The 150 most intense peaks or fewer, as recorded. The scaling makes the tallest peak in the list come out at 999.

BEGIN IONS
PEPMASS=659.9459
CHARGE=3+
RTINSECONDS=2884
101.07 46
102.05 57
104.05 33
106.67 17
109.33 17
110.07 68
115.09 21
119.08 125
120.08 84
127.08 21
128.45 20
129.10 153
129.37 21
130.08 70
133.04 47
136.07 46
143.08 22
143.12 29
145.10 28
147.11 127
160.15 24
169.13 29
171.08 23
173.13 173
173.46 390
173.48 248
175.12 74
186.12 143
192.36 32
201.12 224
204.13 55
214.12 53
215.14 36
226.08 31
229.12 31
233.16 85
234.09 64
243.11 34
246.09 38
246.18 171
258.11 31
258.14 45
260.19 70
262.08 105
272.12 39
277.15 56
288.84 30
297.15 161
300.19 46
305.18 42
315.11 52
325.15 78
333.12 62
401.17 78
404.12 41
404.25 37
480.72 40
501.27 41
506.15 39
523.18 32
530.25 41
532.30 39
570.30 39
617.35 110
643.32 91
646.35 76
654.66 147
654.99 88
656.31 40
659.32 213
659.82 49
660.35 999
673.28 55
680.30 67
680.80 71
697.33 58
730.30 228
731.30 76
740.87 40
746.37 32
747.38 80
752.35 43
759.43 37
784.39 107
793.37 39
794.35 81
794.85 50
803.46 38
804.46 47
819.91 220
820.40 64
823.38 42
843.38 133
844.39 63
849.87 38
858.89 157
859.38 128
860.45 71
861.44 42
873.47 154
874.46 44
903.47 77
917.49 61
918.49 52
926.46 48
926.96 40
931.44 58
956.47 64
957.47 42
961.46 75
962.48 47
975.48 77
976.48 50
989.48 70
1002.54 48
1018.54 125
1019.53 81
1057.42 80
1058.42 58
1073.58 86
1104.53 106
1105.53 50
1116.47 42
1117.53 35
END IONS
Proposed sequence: TC[+57.0215]EDINEC[+57.0215]LLGSHNC[+57.0215]R
Est. probability: 0.99
Other contenders: n/a
Mods: carbamidomethylation on C2, carbamidomethylation on C8 and carbamidomethylation on C15
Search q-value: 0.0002
Residues the ladder does not order: T1-C2, N6-C8, S12-C15
What each peak is: y6 730.30; y7 843.38; b2 262.08; y13++ 794.35; y6 isotope 731.30; y1 175.12; y11++ isotope 680.80; imm(H) 110.07; y11++ 680.30; y8 956.47; a2 234.09; y7 isotope 844.39; imm(E) 102.05; y5 673.28; y13++ isotope 794.85; imm(C(cam)) 133.04; y8 isotope 957.47; b4 506.15; y14-H2O++ 849.87

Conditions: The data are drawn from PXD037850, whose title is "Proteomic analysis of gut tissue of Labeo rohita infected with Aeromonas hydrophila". The sample is from Labeo rohita. Recorded for this sample: material: intestine tissue; treatment: vehicle (PBS injection); time: 48 hours post infection. Enzyme used for proteolysis: trypsin. Instrument = Orbitrap Fusion; fragmentation = HCD.